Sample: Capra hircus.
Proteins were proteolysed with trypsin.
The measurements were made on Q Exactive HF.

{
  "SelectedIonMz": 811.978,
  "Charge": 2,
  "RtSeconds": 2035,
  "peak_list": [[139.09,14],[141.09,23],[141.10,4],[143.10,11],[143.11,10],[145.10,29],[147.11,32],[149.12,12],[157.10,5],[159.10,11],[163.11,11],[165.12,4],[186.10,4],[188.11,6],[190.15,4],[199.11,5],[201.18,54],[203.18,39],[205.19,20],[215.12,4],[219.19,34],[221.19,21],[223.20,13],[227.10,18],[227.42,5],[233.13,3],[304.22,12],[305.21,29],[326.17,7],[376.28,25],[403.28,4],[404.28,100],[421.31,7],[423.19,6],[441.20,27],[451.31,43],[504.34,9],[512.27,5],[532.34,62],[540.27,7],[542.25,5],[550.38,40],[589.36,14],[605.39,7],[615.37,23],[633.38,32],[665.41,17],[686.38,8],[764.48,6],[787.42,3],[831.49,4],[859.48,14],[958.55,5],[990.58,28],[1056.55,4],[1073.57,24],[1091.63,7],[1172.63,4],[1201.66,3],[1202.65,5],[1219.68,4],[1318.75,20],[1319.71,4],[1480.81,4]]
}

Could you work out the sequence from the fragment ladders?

Given a precursor m/z of 811.978 and a charge of 2+, the neutral mass equals 1621.941 Da.

Starting from water plus a proton (19.018), the y series reads from the C-terminus:
y1 451.31: +432.29 = K(+304.21)
y2 550.38: +99.07 = V
y3 665.41: +115.03 = D
y4 764.48: +99.07 = V
y6 990.58: +226.10 = possibly E + P
y7 1091.63: +101.05 = T
y8 1219.68: +128.05 = Q
Gap from the last y ion to MH+: 403.27 = V with the terminal +304.21

The b series is read from the N-terminus and starts from a proton (1.007):
b1 404.28: +403.27 = V with the terminal +304.21
b2 532.34: +128.06 = Q
b3 633.38: +101.04 = T
b5 859.48: +226.10 = possibly E + P
b6 958.55: +99.07 = V
b7 1073.57: +115.02 = D
b8 1172.63: +99.06 = V
Difference between MH+ less water and the last b ion: 432.31 = K(+304.21)

These singly charged ions give only part of the sequence: [+304.2054]-VQT<gap 226.10>VDVK[+304.2054].

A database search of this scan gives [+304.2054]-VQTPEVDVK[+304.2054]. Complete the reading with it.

- PE: calculated 226.095, observed 226.10
Peptide mass: 1621.950 Da (calculated).

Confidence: high, 99%
Assignments: int. TP (199.11); int. PE (227.10); intact tag (305.21); a1 (376.28); b1 (404.28); int. PEVD (441.20); y1 (451.31); a2 (504.34); b2 (532.34); y2 (550.38); a3 (605.39); b3-H2O (615.37); b3 (633.38); y3 (665.41); y4 (764.48); b5 (859.48); b6 (958.55); y6 (990.58); b7-NH3 (1056.55); b7 (1073.57); y7 (1091.63); b8 (1172.63); y8-H2O (1201.66); y8-NH3 (1202.65); y8 (1219.68)